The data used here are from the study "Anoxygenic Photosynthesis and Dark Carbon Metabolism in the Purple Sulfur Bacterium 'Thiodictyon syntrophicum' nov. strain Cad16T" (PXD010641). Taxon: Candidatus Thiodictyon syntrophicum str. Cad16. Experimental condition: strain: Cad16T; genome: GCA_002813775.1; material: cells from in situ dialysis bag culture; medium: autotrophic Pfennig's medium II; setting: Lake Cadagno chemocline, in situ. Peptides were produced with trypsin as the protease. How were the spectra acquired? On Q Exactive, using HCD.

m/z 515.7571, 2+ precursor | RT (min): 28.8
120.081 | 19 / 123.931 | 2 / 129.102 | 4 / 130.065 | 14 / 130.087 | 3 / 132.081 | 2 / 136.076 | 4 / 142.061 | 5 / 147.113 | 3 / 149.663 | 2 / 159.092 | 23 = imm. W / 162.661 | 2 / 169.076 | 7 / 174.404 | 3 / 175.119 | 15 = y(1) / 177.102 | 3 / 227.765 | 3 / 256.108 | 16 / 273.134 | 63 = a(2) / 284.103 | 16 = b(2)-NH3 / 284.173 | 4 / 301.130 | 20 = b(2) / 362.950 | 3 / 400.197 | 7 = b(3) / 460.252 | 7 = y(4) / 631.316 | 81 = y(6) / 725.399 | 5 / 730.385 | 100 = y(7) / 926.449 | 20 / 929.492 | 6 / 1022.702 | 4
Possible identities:
* NWVGNGVER | 99%
Mods: none
Elemental formula: C44H67N15O14
Theoretical neutral mass: 1029.4992 Da
Error: +0.4 ppm
Intensity explained: 71%
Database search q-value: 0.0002
Protein: Phosphoglycolate phosphatase (THSYN_22140, A0A2K8UCT3)
Protein positions: 45-53
Observed mass: 1029.500 Da